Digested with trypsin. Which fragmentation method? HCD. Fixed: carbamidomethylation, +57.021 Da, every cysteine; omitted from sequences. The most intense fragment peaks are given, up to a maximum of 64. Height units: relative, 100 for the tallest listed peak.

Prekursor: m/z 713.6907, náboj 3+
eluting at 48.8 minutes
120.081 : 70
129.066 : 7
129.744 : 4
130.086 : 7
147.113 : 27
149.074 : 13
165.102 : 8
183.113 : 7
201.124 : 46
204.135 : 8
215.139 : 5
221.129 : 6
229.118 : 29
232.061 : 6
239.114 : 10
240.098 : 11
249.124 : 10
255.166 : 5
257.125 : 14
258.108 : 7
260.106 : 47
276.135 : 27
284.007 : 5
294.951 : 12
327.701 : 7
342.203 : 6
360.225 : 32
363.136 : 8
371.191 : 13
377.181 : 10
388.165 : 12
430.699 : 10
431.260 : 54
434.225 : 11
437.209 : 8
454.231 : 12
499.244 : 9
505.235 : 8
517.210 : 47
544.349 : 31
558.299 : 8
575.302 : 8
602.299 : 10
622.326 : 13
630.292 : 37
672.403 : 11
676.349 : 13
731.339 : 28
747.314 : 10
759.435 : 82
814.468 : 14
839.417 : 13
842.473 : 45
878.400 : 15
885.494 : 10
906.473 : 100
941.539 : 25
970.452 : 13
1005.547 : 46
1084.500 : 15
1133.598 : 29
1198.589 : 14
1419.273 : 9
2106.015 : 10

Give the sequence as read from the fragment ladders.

Taking the precursor at m/z 713.6907 with its charge of 3+, we get a neutral mass of 2138.050 Da.

y series | from C-terminus | start H2O + H+ (19.018):
y1 147.113: +128.095 = K
y3 360.225: +213.112 = a gap (could be G + R, or N + V, in either order)
y4 431.260: +71.035 = A
y5 544.349: +113.089 = L/I
y6 672.403: +128.054 = Q
y7 759.435: +87.032 = S
y8 906.473: +147.038 = M(+15.99)
y9 1005.547: +99.074 = V
y10 1133.598: +128.051 = Q
Remainder from the last y ion to MH+: 1005.46 = an open gap

b ladder (N-terminus first), start = proton (1.007):
b2 260.106: +259.099 = a gap (could be C(+57.02) + V, or M + Q, in either order)
b3 388.165: +128.059 = Q
b4 517.210: +129.045 = E
b5 630.292: +113.082 = L/I
b6 731.339: +101.047 = T
b7 878.400: +147.061 = F

Across the two ladders, b 878.400 to the complement of y 1133.598: 128.07 = Q

That gives <gap 259.099>QELTFQQVM(ox)SQLA<gap 213.112>K; these steps do not settle the rest. L is written for L/I.

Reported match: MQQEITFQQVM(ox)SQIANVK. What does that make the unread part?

- MQ: calculated 259.099, observed 259.099
- NV: calculated 213.111, observed 213.112
Peptide mass: 2138.050 Da (calculated).

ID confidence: 0.99
Marked peaks:
120.081 → F immonium
130.086 → y1-NH3
147.113 → y1
215.139 → internal-IT
221.129 → internal-TF-CO
240.098 → internal-QE-H2O
249.124 → internal-TF
257.125 → internal-QQ
258.108 → internal-QE
260.106 → b2
276.135 → internal-FQ
360.225 → y3
363.136 → internal-M(ox)SQ
371.191 → internal-QEI
377.181 → internal-TFQ
388.165 → b3
431.260 → y4
517.210 → b4
544.349 → y5
558.299 → y10-H2O²⁺
602.299 → a5
622.326 → y11-H2O²⁺
630.292 → b5
672.403 → y6
731.339 → b6
759.435 → y7
842.473 → y8-CH4SO
878.400 → b7
906.473 → y8
941.539 → y9-CH4SO
1005.547 → y9
1133.598 → y10